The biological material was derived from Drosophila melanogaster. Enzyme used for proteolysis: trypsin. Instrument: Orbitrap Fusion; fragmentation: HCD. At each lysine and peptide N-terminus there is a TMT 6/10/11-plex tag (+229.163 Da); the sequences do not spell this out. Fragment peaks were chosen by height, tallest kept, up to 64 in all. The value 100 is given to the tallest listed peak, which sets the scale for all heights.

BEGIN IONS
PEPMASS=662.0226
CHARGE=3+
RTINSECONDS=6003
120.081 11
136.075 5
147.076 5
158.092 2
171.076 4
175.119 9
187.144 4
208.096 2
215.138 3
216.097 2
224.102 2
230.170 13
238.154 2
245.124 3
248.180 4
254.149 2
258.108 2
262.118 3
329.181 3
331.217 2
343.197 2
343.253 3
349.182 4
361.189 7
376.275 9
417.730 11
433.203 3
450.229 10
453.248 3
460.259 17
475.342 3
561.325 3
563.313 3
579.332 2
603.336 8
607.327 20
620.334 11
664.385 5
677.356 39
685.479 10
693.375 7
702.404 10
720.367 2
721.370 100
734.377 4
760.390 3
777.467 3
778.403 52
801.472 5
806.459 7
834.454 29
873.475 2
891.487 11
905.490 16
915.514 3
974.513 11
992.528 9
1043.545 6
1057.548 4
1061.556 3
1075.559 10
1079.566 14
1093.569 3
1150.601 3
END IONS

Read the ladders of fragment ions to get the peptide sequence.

The precursor at m/z 662.0226, charge 3+, has a neutral mass of 1983.046 Da.

y series, reading in from the C-terminus, initial value water plus a proton (19.018):
y1 175.119: +156.101 = R
y3 349.182: +174.063 = possibly A + C, or S + S
y4 450.229: +101.047 = T
y5 563.313: +113.084 = L/I
y6 620.334: +57.021 = G
y7 677.356: +57.022 = G
y8 778.403: +101.047 = T
y9 891.487: +113.084 = L/I
y11 1079.566: +188.079 = possibly G + M, or S + T
y12 1150.601: +71.035 = A
From the last y ion up to MH+: 833.45 = a gap, not read here

Start at 1.007 (a proton) and follow the b series from the N-terminus:
b1 331.217: +330.210 = T with the terminal +229.16
b2 460.259: +129.042 = E
b3 607.327: +147.068 = F
b4 721.370: +114.043 = N
b5 834.454: +113.084 = L/I
b6 905.490: +71.036 = A
b7 992.528: +87.038 = S
b8 1093.569: +101.041 = T

Partial sequence: TEFNLASTLTGGLT{174.063}R. Mass does not tell L from I, so L stands for either.

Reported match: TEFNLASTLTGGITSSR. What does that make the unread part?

SS accounts for the 174.063 gap (calc. 174.064).
The whole peptide comes to 1983.048 Da, against 1983.046 measured.

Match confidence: secure
Marked peaks:
- b4, 721.370
- y8, 778.403
- y7, 677.356
- b5, 834.454
- b3, 607.327
- b2, 460.259
- b6, 905.490
- y11, 1079.566
- intact tag, 230.170
- y9, 891.487
- y6, 620.334
- imm. F, 120.081
- b7-H2O, 974.513
- b8-H2O, 1075.559
- y4, 450.229
- b7, 992.528
- y1, 175.119
- a5, 806.459
- a4, 693.375
- TL-CO internal, 187.144
- y3, 349.182
- y5, 563.313
- TL internal, 215.138
- y12, 1150.601
- FN internal, 262.118
- y4-NH3, 433.203
- y11-H2O, 1061.556
- y8-H2O, 760.390
- b8, 1093.569
- y2-NH3, 245.124
- LTGG internal, 329.181
- b1, 331.217
- y9-H2O, 873.475
- y1-NH3, 158.092
- TGG internal, 216.097
- a3, 579.332